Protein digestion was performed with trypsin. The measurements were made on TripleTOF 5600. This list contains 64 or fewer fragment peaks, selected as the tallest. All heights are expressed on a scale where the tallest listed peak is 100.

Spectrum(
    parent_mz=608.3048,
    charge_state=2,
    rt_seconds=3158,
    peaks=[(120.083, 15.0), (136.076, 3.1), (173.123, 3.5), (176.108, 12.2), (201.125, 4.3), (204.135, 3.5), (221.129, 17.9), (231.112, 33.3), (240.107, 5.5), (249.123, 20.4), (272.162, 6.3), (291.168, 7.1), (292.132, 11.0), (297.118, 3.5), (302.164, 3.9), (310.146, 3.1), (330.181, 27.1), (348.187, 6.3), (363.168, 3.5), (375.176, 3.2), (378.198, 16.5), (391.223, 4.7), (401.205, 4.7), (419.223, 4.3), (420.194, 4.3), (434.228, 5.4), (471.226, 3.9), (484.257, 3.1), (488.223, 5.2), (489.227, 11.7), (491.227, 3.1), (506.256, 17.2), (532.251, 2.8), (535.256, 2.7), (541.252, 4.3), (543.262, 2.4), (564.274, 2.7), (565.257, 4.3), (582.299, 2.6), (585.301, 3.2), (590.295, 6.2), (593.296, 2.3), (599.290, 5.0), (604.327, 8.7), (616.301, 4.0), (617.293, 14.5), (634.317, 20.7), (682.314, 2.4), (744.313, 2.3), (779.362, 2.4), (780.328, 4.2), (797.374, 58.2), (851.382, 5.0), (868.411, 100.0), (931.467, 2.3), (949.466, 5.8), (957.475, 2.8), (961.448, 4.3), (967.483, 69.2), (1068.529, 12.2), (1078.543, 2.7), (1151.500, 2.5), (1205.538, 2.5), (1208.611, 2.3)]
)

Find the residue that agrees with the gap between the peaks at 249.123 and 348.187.
The difference is 99.064, which corresponds to valine (V), residue mass 99.068.

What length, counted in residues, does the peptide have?
It has 11 residues.

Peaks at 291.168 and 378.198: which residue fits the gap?
Gap of 87.030 observed, consistent with residue mass 87.032 for serine (S).

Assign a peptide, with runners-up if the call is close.
FTVAYQQSSGK (prob. 0.99)

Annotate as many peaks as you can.
| m/z | ion |
|---|---|
| 204.135 | y2 |
| 291.168 | y3 |
| 378.198 | y4 |
| 506.256 | y5 |
| 634.317 | y6 |
| 797.374 | y7 |
| 868.411 | y8 |
| 967.483 | y9 |
| 1068.529 | y10 |
| 249.123 | b2 |
| 348.187 | b3 |
| 419.223 | b4 |
| 582.299 | b5 |
| 489.227 | y5-NH3 |
| 616.301 | y6-H2O |
| 617.293 | y6-NH3 |
| 779.362 | y7-H2O |
| 851.382 | y8-NH3 |
| 949.466 | y9-H2O |
| 231.112 | b2-H2O |
| 330.181 | b3-H2O |
| 564.274 | b5-H2O |
| 221.129 | a2 |
| 599.290 | parent-H2O++ |
| 272.162 | internal TVA |
| 363.168 | internal AYQ |
| 491.227 | internal AYQQ |
| 120.083 | F immonium |
| 136.076 | Y immonium |

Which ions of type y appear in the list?
y2, y3, y4, y5, y6, y7, y8, y9 and y10.

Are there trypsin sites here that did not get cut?
Count: 0.

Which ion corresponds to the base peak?
m/z 868.411 is due to y8, that is, the last 8 residues (AYQQSSGK), charge 1+.